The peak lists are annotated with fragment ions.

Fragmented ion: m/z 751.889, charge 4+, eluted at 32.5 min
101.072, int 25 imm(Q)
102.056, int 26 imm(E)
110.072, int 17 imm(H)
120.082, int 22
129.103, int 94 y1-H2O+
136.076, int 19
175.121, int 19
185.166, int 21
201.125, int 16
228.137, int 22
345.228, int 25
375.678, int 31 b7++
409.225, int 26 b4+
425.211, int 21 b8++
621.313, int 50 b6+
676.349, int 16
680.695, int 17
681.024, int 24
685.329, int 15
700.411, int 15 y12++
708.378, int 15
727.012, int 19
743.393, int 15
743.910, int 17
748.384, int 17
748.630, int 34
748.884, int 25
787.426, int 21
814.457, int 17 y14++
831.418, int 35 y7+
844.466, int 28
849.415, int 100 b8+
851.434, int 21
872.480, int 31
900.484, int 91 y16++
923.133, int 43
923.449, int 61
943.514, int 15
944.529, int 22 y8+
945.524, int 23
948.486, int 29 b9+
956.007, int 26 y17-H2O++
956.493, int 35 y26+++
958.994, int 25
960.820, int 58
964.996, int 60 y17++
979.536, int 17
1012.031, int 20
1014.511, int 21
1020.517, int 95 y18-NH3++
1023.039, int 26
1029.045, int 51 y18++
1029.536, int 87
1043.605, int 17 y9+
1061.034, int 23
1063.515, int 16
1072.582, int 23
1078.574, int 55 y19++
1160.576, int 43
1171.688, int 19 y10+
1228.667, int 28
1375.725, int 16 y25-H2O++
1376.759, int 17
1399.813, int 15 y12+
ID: HVATPDEVVQEGDEVEVKVLNVDRAEK, strong, 90%
Mods: none | Elemental formula: C128H210N36O47 | Source protein: 4-hydroxy-3-methylbut-2-enyl diphosphate reductase (ispH, A0A1M6HHQ0) | Neutral mass: 3003.527 Da

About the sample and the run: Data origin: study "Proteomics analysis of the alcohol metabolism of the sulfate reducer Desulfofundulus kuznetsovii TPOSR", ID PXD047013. The sample material stems from Desulfofundulus sp. TPOSR. The protein sample was treated with trypsin for digestion. MS instrument: Orbitrap Exploris 480 | fragmentation: HCD.